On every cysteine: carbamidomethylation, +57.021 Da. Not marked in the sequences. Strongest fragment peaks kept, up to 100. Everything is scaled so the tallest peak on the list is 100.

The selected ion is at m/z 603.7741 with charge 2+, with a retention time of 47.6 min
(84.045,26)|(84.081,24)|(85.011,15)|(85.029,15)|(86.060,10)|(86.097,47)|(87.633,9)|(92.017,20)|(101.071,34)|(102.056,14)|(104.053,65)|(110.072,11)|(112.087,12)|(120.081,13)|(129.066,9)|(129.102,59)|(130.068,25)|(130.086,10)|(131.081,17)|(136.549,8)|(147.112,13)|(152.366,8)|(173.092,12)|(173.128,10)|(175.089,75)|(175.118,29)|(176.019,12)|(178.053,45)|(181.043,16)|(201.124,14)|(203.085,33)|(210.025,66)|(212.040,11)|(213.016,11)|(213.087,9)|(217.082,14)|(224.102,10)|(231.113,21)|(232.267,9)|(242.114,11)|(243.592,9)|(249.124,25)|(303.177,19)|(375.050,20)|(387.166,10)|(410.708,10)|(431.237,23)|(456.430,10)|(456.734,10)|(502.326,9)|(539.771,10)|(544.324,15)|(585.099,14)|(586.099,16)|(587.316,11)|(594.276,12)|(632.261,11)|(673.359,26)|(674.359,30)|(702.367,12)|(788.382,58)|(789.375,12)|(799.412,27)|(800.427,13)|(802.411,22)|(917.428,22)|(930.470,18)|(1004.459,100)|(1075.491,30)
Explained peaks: y1 175.118 | y3 303.177 | y4 431.237 | y5 544.324 | y6 673.359 | y7 788.382 | y8 917.428 | y9 1004.459 | y10 1075.491 | b2 203.085 | a2 175.089 | immonium E-H2O 84.045 | immonium L/I 86.097 | immonium Q 101.071 | immonium E 102.056 | immonium M 104.053 | immonium R-NH3 112.087
Ranking:
1. MASEDEIQGAR (confidence 0.99)
PTMs: none
Theoretical neutral mass: 1205.5347 Da
Backbone bonds with an ion: 9 of 10
Measured neutral mass: 1205.534 Da

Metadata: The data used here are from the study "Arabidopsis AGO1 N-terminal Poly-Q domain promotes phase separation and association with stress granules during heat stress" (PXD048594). The sample was prepared from Arabidopsis thaliana. GFP-AGO1 was immunoprecipitated from Arabidopsis seedlings after 1 h heat stress at 37°C and its interacting proteins were identified by mass spectrometry. Enrichment was measured against Col-0 and GFP-only control IPs. Recorded for this sample: material: seedlings, GFP immunoprecipitate. Enzymatic digestion was performed using trypsin. The peptides were measured on Q Exactive Plus.